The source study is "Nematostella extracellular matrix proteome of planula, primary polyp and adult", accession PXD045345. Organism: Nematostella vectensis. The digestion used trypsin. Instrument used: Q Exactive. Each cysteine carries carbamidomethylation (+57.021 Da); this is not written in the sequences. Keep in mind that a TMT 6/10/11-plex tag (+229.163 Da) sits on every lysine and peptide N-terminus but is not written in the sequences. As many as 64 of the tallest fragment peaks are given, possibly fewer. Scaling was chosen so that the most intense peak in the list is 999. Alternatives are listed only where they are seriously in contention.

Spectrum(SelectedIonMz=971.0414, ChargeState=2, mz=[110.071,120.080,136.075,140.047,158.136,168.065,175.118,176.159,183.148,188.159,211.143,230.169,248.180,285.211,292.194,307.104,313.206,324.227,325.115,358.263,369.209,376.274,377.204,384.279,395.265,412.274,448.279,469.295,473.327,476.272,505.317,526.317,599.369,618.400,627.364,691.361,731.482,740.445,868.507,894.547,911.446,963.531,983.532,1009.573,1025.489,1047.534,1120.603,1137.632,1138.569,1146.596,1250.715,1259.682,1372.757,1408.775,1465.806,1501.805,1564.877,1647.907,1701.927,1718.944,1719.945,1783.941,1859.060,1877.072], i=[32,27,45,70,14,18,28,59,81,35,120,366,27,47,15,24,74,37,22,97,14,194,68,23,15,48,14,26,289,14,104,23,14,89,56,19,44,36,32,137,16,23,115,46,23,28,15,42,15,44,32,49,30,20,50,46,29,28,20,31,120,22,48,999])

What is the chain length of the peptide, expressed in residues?
13 residues long.

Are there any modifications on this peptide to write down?
Yes. Mods: oxidation on M1.

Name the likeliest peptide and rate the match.
M(ox)VGGTIQDYLLEK
Probability: 0.99

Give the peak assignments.
376.27 y1, 505.32 y2, 618.40 y3, 731.48 y4, 894.55 y5, 1009.57 y6, 1137.63 y7, 1250.72 y8, 1408.78 y10, 1465.81 y11, 1564.88 y12, 377.20 b1, 476.27 b2, 691.36 b5, 1047.53 b8, 358.26 y1-H2O, 1120.60 y7-NH3, 412.27 b2-CH4SO, 469.30 b3-CH4SO, 526.32 b4-CH4SO, 627.36 b5-CH4SO, 740.45 b6-CH4SO, 868.51 b7-CH4SO, 983.53 b8-CH4SO, 1146.60 b9-CH4SO, 1259.68 b10-CH4SO, 1372.76 b11-CH4SO, 1501.81 b12-CH4SO, 448.28 a2, 136.08 Y immonium, 230.17 tag ion

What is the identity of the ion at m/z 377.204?
mz=377.204; ion=b1; description=the first residue (M), charge 1+

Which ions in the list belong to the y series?
y1, y2, y3, y4, y5, y6, y7, y8, y10, y11 and y12.

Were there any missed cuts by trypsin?
Missed cleavages: none.